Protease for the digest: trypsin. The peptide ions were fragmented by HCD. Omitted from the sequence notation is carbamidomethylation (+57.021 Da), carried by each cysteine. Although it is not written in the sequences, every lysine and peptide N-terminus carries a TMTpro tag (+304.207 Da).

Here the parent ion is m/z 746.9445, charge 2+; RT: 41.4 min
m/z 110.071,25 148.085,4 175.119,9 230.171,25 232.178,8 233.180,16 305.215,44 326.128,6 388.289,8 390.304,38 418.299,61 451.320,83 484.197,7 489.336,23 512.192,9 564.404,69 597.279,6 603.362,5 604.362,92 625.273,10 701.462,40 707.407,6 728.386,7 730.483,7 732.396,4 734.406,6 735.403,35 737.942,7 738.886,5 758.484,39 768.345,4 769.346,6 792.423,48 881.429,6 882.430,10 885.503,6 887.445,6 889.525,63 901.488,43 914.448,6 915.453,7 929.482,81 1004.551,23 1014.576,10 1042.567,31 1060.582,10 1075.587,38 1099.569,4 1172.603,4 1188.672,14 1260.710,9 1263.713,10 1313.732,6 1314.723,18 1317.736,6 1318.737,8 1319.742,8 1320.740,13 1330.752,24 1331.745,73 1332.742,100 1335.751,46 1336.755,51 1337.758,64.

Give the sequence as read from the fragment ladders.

The precursor is at m/z 746.9445, its charge is 2+, and its neutral mass is 1491.874 Da.

y ions: C-terminus first, starting mass water plus a proton (19.018):
y1 451.320: +432.302 = K(+304.21)
y2 564.404: +113.084 = L/I
y3 701.462: +137.058 = H
y4 758.484: +57.022 = G
y5 889.525: +131.041 = M
y6 1004.551: +115.026 = D
y7 1075.587: +71.036 = A
What is left from the last y ion to MH+: 417.29 = L/I with the terminal +304.21

b ions: N-terminus first, starting mass one proton (1.007):
b1 418.299: +417.292 = L/I with the terminal +304.21
b2 489.336: +71.037 = A
b3 604.362: +115.026 = D
b4 735.403: +131.041 = M
b5 792.423: +57.020 = G
b6 929.482: +137.059 = H
b7 1042.567: +113.085 = L/I
Delta mass, final b ion to full peptide (MH+ minus water): 432.30 = K(+304.21)

Result: IADMGHLK, 1491.873 Da (calculated). The mass differences alone cannot distinguish L from I.

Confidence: very strong, 99%
Marked peaks:
110.071 immonium H
305.215 cleaved tag
326.128 int(MGH)
390.304 a1
418.299 b1
451.320 y1
489.336 b2
564.404 y2
604.362 b3
701.462 y3
707.407 a4
735.403 b4
737.942 parent-18(2+)
758.484 y4
792.423 b5
889.525 y5
901.488 a6
929.482 b6
1004.551 y6
1014.576 a7
1042.567 b7
1075.587 y7